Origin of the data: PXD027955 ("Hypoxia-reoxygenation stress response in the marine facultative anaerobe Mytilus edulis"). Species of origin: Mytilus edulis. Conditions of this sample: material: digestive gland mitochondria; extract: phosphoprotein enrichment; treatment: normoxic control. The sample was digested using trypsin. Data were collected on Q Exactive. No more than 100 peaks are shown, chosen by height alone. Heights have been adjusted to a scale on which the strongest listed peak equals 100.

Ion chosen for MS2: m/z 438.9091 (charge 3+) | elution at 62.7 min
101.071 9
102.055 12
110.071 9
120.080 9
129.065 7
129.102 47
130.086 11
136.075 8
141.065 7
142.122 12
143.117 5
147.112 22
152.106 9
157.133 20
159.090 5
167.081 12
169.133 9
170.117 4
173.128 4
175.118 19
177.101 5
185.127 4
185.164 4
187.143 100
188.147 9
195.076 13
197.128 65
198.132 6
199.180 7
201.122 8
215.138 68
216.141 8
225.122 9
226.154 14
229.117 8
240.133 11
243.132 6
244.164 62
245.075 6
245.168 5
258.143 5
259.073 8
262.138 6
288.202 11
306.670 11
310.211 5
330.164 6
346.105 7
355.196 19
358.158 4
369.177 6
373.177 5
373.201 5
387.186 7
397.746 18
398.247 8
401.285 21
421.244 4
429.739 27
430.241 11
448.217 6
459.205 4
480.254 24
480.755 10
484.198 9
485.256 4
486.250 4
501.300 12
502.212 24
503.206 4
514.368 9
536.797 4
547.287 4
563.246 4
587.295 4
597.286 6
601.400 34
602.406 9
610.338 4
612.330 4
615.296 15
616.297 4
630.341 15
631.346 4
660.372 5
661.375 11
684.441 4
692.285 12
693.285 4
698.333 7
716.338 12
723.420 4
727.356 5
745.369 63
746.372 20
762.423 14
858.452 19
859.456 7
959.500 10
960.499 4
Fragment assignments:
  147.112 y1
  244.164 y2
  501.300 y4
  630.341 y5
  745.369 y6
  858.452 y7
  959.500 y8
  480.254 y8 2+
  536.797 y9 2+
  243.132 b2
  129.102 y1-H2O
  130.086 y1-NH3
  226.154 y2-H2O
  355.196 y3-H2O
  612.330 y5-H2O
  306.670 y5-H2O 2+
  727.356 y6-H2O
  225.122 b2-H2O
  102.055 a1
  215.138 a2
  330.164 int(TLD)
  358.158 int(LDE)
  369.177 int(EKE-H2O)
  387.186 int(EKE)
  459.205 int(TLDE)
  486.250 int(LDEK)
  502.212 int(DEKE)
  216.141 a2 13C
  245.168 y2 13C
  480.755 y8 2+ 13C
  631.346 y5 13C
  746.372 y6 13C
  859.456 y7 13C
  960.499 y8 13C
Hits: {"ELLTLDEKEPK": "99%"}
PTMs: none | Mass error: -1.8 ppm | Share of listed intensity explained: 43% | Cleavages seen: 8 of 10 | Observed mass: 1313.705 Da | Order taken from the database: E1-L2, K8-E9